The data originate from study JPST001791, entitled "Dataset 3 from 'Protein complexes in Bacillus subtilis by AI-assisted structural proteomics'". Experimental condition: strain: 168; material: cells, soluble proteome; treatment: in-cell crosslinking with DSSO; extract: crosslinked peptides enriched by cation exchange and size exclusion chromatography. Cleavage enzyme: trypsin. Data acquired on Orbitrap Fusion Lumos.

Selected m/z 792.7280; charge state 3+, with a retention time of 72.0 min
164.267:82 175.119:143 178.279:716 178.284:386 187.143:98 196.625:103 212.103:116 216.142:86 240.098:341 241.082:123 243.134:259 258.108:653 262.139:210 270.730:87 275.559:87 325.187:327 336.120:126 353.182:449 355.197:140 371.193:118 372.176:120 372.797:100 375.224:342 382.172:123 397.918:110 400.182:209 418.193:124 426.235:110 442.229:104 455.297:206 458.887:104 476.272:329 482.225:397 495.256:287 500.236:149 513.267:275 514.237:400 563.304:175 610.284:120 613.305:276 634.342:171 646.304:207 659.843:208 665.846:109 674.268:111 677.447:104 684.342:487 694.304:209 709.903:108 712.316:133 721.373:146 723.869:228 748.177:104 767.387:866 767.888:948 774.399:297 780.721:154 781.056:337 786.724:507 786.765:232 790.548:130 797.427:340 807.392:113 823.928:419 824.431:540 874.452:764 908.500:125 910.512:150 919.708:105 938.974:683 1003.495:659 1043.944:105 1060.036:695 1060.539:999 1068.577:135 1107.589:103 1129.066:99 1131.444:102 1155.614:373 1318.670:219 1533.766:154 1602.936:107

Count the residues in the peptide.
21 residues.

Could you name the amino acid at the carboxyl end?
Arginine, written R.

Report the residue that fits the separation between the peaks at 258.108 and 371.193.
The spacing of 113.085 matches leucine or isoleucine (L/I), whose residue mass is 113.084.

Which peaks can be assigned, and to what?
y1 at 175.119, b2-H2O at 240.098, b2-NH3 at 241.082, internal LE at 243.134, b2 at 258.108, b3-H2O at 353.182, b3 at 371.193, internal LEE at 372.176, b4-H2O at 482.225, b4 at 500.236, y4 at 514.237, y5 at 613.305, y12²⁺ at 659.843, y6 at 684.342, b6-H2O at 712.316, y13²⁺ at 723.869, y14²⁺ at 767.387, y14²⁺ iso1 at 767.888, prec-H2O³⁺ at 786.724, y7 at 797.427, y15²⁺ at 823.928, y15²⁺ iso1 at 824.431, y16²⁺ at 874.452, y8 at 910.512, y17²⁺ at 938.974, y18²⁺ at 1003.495, y19²⁺ at 1060.036, y19²⁺ iso1 at 1060.539, y10 at 1068.577, y11 at 1155.614, y12 at 1318.670, y14 at 1533.766

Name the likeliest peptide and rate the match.
EQLEETLSQYSGTLLAVSHDR
Posterior probability: 0.99

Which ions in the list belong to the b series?
b2, b3 and b4.